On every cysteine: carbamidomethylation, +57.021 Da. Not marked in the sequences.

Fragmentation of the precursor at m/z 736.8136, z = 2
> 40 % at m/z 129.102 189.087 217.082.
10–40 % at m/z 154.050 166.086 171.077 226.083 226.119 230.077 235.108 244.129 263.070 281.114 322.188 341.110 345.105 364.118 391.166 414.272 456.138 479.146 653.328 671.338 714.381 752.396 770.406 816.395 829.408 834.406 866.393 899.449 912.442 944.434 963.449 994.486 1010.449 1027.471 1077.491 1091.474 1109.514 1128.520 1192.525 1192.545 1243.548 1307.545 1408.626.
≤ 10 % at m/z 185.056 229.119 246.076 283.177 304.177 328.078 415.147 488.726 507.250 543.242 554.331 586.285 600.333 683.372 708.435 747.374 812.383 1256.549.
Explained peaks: 166.09 y1 +F, 281.11 y2 +D, 866.39 y7, 994.49 y8 +K, 1109.51 y9 +D, 1256.55 y10 +M(ox), 217.08 b2 +SE, 364.12 b3 +M(ox), 479.15 b4 +D, 834.41 b7 +KKV, 963.45 b8 +E, 1077.49 b9 +N, 1192.53 b10 +D, 1307.55 b11 +D, 1192.55 y10-CH4SO, 415.15 b4-CH4SO, 543.24 b5-CH4SO, 671.34 b6-CH4SO, 770.41 b7-CH4SO, 816.40 b7-H2O, 899.45 b8-CH4SO, 1128.52 b10-CH4SO, 1243.55 b11-CH4SO, 189.09 a2, 345.11 int NDD, 391.17 int M(ox)DK
Peptide matches:
1. SEM(ox)DKKVENDDF	confident
Modifications: oxidation on M3; Chemical formula: C60H93N15O26S; Calculated monoisotopic mass: 1471.6137 Da; Error: -0.7 ppm; Explained intensity: 54%; Bond coverage: 9 of 11; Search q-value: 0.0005; From protein: Probable rRNA-processing protein EBP2 homolog (C18A3.3, Q09958); Location: 116-127; Protein's organism: Caenorhabditis elegans; Observed mass: 1471.613 Da

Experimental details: Species: Caenorhabditis elegans. Protein digestion was performed with chymotrypsin.